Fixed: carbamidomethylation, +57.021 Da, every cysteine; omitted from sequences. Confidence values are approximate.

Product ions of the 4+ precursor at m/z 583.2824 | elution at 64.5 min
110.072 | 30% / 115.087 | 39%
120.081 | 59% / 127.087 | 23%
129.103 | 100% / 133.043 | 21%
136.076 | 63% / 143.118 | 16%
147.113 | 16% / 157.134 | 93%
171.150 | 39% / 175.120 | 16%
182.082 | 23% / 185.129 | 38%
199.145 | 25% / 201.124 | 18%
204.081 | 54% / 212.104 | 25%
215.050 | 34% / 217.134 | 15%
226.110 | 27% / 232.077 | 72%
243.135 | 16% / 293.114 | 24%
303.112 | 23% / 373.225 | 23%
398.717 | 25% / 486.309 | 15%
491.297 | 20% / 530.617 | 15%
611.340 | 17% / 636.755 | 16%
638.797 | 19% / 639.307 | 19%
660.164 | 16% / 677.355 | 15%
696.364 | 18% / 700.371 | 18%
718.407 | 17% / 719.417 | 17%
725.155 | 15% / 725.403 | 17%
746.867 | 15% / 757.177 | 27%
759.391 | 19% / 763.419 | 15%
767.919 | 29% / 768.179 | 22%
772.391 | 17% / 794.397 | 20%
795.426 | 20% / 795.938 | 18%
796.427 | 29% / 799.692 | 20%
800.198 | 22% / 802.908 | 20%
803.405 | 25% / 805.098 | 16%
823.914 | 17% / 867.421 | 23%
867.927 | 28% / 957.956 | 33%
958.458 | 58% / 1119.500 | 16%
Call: ACALSSCINHKEYPFKIEY 90%
Modifications: only the fixed ones; Formula: C104H156N26O31S2; Theoretical neutral mass: 2329.0871 Da; Precursor error: +5.7 ppm; Bonds covered: 6 of 18; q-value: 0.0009; Neutral mass: 2329.100 Da; Stretches of unproven order: A1-C2, S5-N9, H10-Y13, P14-E18
Fragment annotation:
imm. H: 110.072
imm. F: 120.081
imm. C(cam): 133.043
imm. Y: 136.076
y1: 182.082
a2: 204.081
b2: 232.077
y2-H2O: 293.114
b3: 303.112
internal-PFK: 373.225
y6++: 398.717
internal-PFKI: 486.309
y10++: 677.355
y6: 796.427
y15++: 957.956
y15++ iso1: 958.458

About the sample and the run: Species listed for the study: Anolis carolinensis and Pogona vitticeps. Experimental condition: material: back skin. Digestion: trypsin. Run on Orbitrap Exploris 480, fragmented with HCD.